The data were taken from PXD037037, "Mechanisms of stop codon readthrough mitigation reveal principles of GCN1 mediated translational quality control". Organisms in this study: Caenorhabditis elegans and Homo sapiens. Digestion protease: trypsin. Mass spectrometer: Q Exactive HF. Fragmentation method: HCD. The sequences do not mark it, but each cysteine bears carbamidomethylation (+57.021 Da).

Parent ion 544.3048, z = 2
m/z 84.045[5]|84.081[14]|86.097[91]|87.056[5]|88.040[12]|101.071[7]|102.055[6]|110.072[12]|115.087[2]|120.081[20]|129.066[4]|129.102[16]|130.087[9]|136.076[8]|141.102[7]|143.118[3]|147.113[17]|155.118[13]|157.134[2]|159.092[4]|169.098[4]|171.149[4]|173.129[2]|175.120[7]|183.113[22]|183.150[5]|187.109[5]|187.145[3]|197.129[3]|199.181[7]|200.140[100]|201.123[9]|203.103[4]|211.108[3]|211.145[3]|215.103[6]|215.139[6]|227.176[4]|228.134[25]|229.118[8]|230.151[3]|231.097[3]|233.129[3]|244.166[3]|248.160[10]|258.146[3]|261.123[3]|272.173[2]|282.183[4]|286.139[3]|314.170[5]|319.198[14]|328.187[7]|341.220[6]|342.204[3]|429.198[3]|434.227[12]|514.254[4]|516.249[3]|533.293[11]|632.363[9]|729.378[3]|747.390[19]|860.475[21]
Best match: NLLDVVDATK 99%
Mods: none; Formula: C47H82N12O17; Intensity explained: 72%; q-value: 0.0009; Protein's organism: Caenorhabditis elegans; Observed mass: 1086.595 Da; Residues the ladder does not order: N1-L2
Peak labels: {"K-NH3 immonium": 84.081, "L/I immonium": 86.097, "a1+": 87.056, "D immonium": 88.040, "y1-H2O+": 129.102, "y1-NH3+": 130.087, "y1+": 147.113, "DV-CO internal": 187.109, "LL-CO internal": 199.181, "a2+": 200.140, "LD-CO internal": 201.123, "b2-NH3+": 211.108, "DV internal": 215.103, "LL internal": 227.176, "b2+": 228.134, "LD internal": 229.118, "y2-H2O+": 230.151, "y2+": 248.160, "y5-H2O++": 258.146, "VDA internal": 286.139, "DVV internal": 314.170, "y3+": 319.198, "LDV internal": 328.187, "b3+": 341.220, "LLD internal": 342.204, "DVVD internal": 429.198, "y4+": 434.227, "y5+": 533.293, "y6+": 632.363, "y7-H2O+": 729.378, "y7+": 747.390, "y8+": 860.475}